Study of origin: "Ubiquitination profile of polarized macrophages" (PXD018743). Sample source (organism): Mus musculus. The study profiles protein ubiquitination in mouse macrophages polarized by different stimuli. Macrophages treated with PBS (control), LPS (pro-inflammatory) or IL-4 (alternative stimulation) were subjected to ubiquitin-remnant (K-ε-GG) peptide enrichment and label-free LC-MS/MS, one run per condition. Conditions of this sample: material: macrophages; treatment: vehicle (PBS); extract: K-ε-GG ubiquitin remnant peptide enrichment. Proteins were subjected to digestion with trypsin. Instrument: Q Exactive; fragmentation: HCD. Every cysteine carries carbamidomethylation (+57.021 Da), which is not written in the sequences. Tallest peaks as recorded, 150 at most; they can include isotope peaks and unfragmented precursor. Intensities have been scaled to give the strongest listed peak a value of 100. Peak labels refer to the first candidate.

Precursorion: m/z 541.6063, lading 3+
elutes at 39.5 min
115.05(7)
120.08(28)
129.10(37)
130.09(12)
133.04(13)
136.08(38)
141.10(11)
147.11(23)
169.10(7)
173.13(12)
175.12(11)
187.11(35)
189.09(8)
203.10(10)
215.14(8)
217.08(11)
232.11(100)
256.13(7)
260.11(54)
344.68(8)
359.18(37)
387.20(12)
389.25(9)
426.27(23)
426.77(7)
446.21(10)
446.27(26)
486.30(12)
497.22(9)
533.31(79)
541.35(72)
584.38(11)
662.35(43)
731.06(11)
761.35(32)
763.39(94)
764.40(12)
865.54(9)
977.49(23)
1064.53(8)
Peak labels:
y1 +K 147.11
y2 +K[+114.0429] 389.25
y3 +G 446.27
y4 +S 533.31
y5 +E 662.35
y6 +T 763.39
y8 +DV 977.49
b2 +CV 260.11
b3 +V 359.18
b4 +S 446.21
b7 +SLD 761.35
y1-H2O 129.10
y1-NH3 130.09
a1 133.04
a2 232.11
int. VS-H2O 169.10
int. VS 187.11
int. ES-CO 189.09
int. ES 217.08
int. SGK[+114.0429] 387.20
y6 M+1 764.40
Match: CVVSSLDVTESGK[+114.0429]K 0.99
Elemental formula: C66H115N19O26S | Backbone bonds with an ion: 11 of 13 | Protein match: Protein RRP5 homolog (Pdcd11, Q6NS46) | Residues: 151-164 | Protein's organism: Mus musculus | Order not fixed by the main ion series: C1-V2, S5-L6